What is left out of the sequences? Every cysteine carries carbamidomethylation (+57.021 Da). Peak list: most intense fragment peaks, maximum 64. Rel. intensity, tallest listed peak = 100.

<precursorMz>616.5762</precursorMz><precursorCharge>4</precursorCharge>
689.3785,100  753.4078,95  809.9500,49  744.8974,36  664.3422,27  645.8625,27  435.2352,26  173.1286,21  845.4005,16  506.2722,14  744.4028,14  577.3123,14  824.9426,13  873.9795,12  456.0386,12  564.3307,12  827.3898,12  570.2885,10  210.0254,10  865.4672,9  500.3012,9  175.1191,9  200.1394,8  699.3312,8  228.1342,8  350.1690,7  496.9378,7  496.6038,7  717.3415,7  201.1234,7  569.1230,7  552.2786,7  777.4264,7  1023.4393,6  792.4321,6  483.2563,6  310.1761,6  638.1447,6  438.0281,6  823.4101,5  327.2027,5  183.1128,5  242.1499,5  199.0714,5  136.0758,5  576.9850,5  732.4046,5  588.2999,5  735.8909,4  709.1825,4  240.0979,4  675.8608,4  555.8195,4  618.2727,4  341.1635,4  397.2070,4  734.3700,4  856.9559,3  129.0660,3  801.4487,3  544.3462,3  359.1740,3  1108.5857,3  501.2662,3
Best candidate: QVVSSSEQLQSYQAEIIELRR (99%)
Formula: C105H175N31O37; Theoretical neutral mass: 2462.2765 Da; Precursor mass error: -0.3 ppm; Backbone bonds with an ion: 12 of 20; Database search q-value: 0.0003; Neutral mass: 2462.276 Da; Residues whose order the peaks leave open: Q1-V2, A14-R20
Peak annotations: 136.08 Imm-Y; 175.12 y1; 200.14 a2; 228.13 b2; 242.15 int QL; 310.18 b3-NH3; 327.20 b3; 397.21 b4-NH3; 483.26 b5-H2O; 500.30 y8++; 501.27 b5; 555.82 y9-NH3++; 564.33 y9++; 570.29 b6-H2O; 588.30 b6; 645.86 y10++; 689.38 y11++; 699.33 b7-H2O; 717.34 b7; 744.40 y12-H2O++; 744.90 y12-NH3++; 753.41 y12++; 809.95 y13++; 827.39 b8-H2O; 845.40 b8; 865.47 y14-NH3++; 873.98 y14++

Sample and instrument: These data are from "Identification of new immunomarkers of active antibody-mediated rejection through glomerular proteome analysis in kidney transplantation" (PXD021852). Source organism: Homo sapiens. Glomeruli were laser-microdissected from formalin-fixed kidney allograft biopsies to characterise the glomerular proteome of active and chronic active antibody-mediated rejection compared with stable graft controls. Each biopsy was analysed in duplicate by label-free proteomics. The sample: material: laser-microdissected glomeruli from FFPE kidney allograft biopsy. Protease for the digest: trypsin. Instrument of acquisition: Orbitrap Fusion Lumos.